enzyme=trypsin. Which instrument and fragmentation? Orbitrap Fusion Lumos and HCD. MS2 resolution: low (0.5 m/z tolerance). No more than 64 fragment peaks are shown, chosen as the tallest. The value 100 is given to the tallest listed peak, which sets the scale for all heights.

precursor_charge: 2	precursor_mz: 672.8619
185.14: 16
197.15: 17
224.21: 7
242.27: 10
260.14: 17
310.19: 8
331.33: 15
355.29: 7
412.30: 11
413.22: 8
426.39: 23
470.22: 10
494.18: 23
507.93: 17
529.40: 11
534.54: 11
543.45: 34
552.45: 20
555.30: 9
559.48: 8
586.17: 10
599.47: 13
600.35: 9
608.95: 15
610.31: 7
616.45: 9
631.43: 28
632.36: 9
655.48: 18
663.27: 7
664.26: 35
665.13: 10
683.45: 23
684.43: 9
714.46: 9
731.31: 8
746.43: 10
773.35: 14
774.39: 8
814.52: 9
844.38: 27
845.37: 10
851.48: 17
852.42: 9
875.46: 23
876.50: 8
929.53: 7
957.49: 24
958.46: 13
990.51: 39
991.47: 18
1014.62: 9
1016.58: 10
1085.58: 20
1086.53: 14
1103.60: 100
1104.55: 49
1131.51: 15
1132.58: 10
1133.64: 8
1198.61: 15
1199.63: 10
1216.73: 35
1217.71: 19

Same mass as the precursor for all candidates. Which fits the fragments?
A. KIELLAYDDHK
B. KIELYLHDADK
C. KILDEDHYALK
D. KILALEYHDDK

Answer C: KILDEDHYALK. Ion types: b and y; matched: 7 for A, 7 for B, 23 for C and 10 for D.

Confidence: confident
Marked peaks:
y9: 1103.60
y9 M+1: 1104.55
y8: 990.51
parent-H2O^2: 664.26
y10: 1216.73
b9^2 or y9-H2O^2: 543.45
y5: 631.43
b7^2: 426.39
y7: 875.46
b9: 1085.58
y9^2: 552.45
y10 M+1: 1217.71
y8 M+1: 991.47
b7: 851.48
b8^2: 507.93
y2: 260.14
b10: 1198.61
y10^2: 608.95
y3: 331.33
b5: 599.47
b4: 470.22
y6: 746.43
b2: 242.27
b7 M+1: 852.42
b6: 714.46
y5 M+1: 632.36
b8: 1014.62
y7 M+1: 876.50
b3: 355.29
b2-H2O: 224.21